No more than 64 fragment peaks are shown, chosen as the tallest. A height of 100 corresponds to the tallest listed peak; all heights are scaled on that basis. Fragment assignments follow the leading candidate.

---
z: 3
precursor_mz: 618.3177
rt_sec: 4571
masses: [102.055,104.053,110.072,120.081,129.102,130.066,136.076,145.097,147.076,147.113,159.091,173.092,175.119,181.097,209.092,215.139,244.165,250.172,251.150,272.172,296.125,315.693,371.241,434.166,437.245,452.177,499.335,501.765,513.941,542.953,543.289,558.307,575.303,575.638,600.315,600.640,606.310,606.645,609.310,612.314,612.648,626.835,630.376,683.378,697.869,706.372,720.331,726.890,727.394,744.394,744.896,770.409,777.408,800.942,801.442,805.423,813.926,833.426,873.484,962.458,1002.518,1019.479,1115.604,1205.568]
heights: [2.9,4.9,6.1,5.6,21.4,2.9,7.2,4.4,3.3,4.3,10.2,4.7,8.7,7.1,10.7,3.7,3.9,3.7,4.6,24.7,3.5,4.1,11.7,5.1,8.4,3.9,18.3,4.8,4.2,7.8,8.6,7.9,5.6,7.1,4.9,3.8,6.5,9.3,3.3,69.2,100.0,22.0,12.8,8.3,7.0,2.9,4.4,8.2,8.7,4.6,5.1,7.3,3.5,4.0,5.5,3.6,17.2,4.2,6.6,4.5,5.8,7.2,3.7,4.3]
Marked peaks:
m/z 175.119: y1+
m/z 272.172: y2+
m/z 371.241: y3+
m/z 499.335: y4+
m/z 250.172: y4++
m/z 630.376: y5+
m/z 315.693: y5++
m/z 873.484: y7+
m/z 437.245: y7++
m/z 1002.518: y8+
m/z 501.765: y8++
m/z 1115.604: y9+
m/z 558.307: y9++
m/z 626.835: y10++
m/z 683.378: y11++
m/z 726.890: y12++
m/z 770.409: y13++
m/z 513.941: y13+++
m/z 813.926: y14++
m/z 542.953: y14+++
m/z 575.303: y15+++
m/z 209.092: b2-H2O+
m/z 296.125: b3-H2O+
m/z 720.331: b7-H2O+
m/z 962.458: b9-H2O+
m/z 1019.479: b10-H2O+
m/z 1205.568: b11-H2O+
m/z 102.055: a1+
m/z 612.314: precursor-H2O+++
m/z 612.648: precursor-NH3+++
m/z 251.150: int. LH
m/z 104.053: M immonium
m/z 110.072: H immonium
m/z 159.091: W immonium
m/z 543.289: y14+++ isotope
m/z 575.638: y15+++ isotope
m/z 727.394: y12++ isotope
Potential peptides:
#1 EPSSSLHLEGWMKVPR - confident
PTMs: none
Molecular formula: C82H129N23O24S
Theoretical neutral mass: 1851.9302 Da
Precursor error: +0.6 ppm
Matched intensity: 76%
Cleavages seen: 14 of 15
Protein: Citron Rho-interacting kinase (CIT, O14578)
Protein positions: 1439-1454
Organism: Homo sapiens
Neutral mass: 1851.931 Da
Residues the ladder does not order: G10-W11

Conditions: The sample material stems from Homo sapiens. Sample conditions: material: cultured breast cancer cells. For digestion, trypsin was used. Spectra were acquired by HCD fragmentation.